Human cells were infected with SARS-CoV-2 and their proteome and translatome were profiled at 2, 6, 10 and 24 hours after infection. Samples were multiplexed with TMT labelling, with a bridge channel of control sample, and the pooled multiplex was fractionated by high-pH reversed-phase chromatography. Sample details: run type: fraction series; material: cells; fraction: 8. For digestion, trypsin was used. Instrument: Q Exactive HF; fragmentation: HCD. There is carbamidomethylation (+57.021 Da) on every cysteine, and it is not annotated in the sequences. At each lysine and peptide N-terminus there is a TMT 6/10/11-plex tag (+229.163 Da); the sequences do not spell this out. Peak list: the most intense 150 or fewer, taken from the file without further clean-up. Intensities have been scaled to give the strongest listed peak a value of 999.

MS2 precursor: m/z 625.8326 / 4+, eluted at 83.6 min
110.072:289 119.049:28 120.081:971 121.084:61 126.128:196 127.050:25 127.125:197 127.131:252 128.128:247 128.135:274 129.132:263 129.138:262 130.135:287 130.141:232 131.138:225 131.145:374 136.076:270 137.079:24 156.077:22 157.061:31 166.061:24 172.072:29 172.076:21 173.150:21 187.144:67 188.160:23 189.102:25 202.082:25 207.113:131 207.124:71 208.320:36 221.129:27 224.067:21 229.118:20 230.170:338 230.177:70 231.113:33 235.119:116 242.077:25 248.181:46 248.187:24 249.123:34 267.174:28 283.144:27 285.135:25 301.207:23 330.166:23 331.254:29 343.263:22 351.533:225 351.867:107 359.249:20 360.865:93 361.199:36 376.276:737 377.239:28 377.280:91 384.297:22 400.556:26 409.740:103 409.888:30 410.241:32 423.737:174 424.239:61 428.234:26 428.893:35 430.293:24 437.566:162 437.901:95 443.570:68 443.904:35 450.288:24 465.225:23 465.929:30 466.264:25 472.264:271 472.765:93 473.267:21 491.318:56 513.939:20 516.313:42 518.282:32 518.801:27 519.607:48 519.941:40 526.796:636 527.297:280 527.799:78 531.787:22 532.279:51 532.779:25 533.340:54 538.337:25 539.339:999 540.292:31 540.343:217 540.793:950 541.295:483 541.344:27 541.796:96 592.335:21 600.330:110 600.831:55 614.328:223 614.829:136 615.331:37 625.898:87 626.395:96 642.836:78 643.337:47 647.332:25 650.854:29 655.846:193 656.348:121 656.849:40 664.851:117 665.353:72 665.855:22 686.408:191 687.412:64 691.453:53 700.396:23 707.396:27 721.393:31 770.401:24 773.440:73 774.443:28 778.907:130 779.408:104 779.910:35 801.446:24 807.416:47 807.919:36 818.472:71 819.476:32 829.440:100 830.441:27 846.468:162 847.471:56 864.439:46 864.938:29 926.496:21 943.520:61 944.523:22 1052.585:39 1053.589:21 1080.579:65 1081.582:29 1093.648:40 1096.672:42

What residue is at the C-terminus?
Lysine, symbol K.

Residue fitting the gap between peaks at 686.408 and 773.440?
With a residue mass of 87.032, serine (S) matches the gap of 87.032.

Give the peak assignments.
376.276 y1, 539.339 y2, 686.408 y3, 773.440 y4, 377.239 b1, 533.340 b2, 267.174 b2²⁺, 846.468 b5, 423.737 b5²⁺, 943.520 b6, 472.264 b6²⁺, 1080.579 b7, 540.793 b7²⁺, 360.865 b7³⁺, 614.328 b8²⁺, 409.888 b8³⁺, 664.851 b9²⁺, 443.570 b9³⁺, 721.393 b10²⁺, 778.907 b11²⁺, 519.607 b11³⁺, 807.416 b12²⁺, 864.439 b13²⁺, 359.249 y1-NH3, 516.313 b2-NH3, 700.396 b4-NH3, 829.440 b5-NH3, 926.496 b6-NH3, 531.787 b7-H2O²⁺, 532.279 b7-NH3²⁺, 655.846 b9-H2O²⁺, 770.401 b11-NH3²⁺, 818.472 a5, 1052.585 a7, 172.072 GN internal, 202.082 NS internal, 207.124 PH-CO internal, 221.129 FT-CO internal, 229.118 LD internal, 231.113 FT-H2O internal, 235.119 PH internal, 249.123 FT internal, 285.135 HF internal, 330.166 TLD internal, 110.072 Imm-H, 120.081 Imm-F, 136.076 Imm-Y, 230.170 whole tag, 126.128 tag reporter, 127.125 tag reporter, 127.131 tag reporter, 128.128 tag reporter, 128.135 tag reporter, 129.132 tag reporter, 129.138 tag reporter, 130.135 tag reporter, 130.141 tag reporter, 131.138 tag reporter, 131.145 tag reporter, 121.084 Imm-F isotope, 137.079 Imm-Y isotope, 361.199 b7³⁺ isotope, 377.280 y1 isotope, 424.239 b5²⁺ isotope, 443.904 b9³⁺ isotope, 472.765 b6²⁺ isotope, 473.267 b6²⁺ 2nd isotope, 519.941 b11³⁺ isotope, 532.779 b7-NH3²⁺ isotope, 540.343 y2 isotope, 541.295 b7²⁺ isotope, 541.344 y2 2nd isotope, 541.796 b7²⁺ 2nd isotope, 614.829 b8²⁺ isotope, 615.331 b8²⁺ 2nd isotope, 656.348 b9-H2O²⁺ isotope, 656.849 b9-H2O²⁺ 2nd isotope, 665.353 b9²⁺ isotope, 665.855 b9²⁺ 2nd isotope, 687.412 y3 isotope, 774.443 y4 isotope, 779.408 b11²⁺ isotope, 779.910 b11²⁺ 2nd isotope, 807.919 b12²⁺ isotope, 819.476 a5 isotope, 830.441 b5-NH3 isotope, 847.471 b5 isotope, 864.938 b13²⁺ isotope, 944.523 b6 isotope, 1053.589 a7 isotope, 1081.582 b7 isotope

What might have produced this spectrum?
1. FRPSEPHFTLDGNSFYK, probability 0.99

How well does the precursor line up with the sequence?
m/z (calc) = 625.8311; error = +2.4 ppm.

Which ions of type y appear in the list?
y1, y2, y3 and y4.

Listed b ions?
b1, b2, b5, b6, b7, b8, b9, b10, b11, b12 and b13.

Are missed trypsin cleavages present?
No.